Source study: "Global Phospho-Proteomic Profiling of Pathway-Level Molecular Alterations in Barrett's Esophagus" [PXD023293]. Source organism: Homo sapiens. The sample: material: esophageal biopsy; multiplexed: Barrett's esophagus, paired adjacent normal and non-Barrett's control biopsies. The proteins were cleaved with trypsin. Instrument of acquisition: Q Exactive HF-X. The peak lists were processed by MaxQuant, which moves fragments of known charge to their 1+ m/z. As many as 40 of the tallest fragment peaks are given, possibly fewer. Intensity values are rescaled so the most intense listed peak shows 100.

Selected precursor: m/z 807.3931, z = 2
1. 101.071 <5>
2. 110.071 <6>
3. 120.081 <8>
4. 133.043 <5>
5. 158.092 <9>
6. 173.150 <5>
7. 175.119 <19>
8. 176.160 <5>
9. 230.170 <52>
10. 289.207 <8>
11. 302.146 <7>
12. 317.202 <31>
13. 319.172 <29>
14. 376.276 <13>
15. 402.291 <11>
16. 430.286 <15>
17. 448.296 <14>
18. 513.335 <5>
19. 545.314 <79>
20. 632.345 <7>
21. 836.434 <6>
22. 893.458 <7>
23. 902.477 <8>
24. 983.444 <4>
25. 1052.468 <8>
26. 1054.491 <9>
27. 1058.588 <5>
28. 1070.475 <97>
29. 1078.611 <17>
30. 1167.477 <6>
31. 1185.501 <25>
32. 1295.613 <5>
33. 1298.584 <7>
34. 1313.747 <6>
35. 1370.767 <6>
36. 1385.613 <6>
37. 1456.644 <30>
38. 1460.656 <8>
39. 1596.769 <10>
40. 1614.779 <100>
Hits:
1. [TMT6plex]-SLN[Deamidated]SFGGC[Carbamidomethyl]LEGSR (almost certain)
PTMs: a TMT 6/10/11-plex tag on the N-terminus, deamidation on N3 and carbamidomethylation on C8 | Theoretical neutral mass: 1612.7718 Da | Bond coverage: 8 of 12 | Source protein: Keratin, type II cytoskeletal 78 (KRT78, Q8N1N4) | Organism: Homo sapiens | Observed mass: 1612.772 Da
Assigned peaks:
1. 101.071 <5> "none"
2. 110.071 <6> "none"
3. 120.081 <8> "immonium F"
4. 133.043 <5> "immonium C(cam)"
5. 158.092 <9> "y1-NH3"
6. 173.150 <5> "none"
7. 175.119 <19> "y1"
8. 176.160 <5> "none"
9. 230.170 <52> "tag ion"
10. 289.207 <8> "a1"
11. 302.146 <7> "y3-NH3"
12. 317.202 <31> "b1"
13. 319.172 <29> "y3"
14. 376.276 <13> "none"
15. 402.291 <11> "a2"
16. 430.286 <15> "b2"
17. 448.296 <14> "none"
18. 513.335 <5> "none"
19. 545.314 <79> "b3"
20. 632.345 <7> "b4"
21. 836.434 <6> "b6"
22. 893.458 <7> "b7"
23. 902.477 <8> "none"
24. 983.444 <4> "none"
25. 1052.468 <8> "none"
26. 1054.491 <9> "none"
27. 1058.588 <5> "none"
28. 1070.475 <97> "none"
29. 1078.611 <17> "none"
30. 1167.477 <6> "y11-NH3"
31. 1185.501 <25> "none"
32. 1295.613 <5> "b10"
33. 1298.584 <7> "none"
34. 1313.747 <6> "none"
35. 1370.767 <6> "none"
36. 1385.613 <6> "none"
37. 1456.644 <30> "none"
38. 1460.656 <8> "none"
39. 1596.769 <10> "none"
40. 1614.779 <100> "none"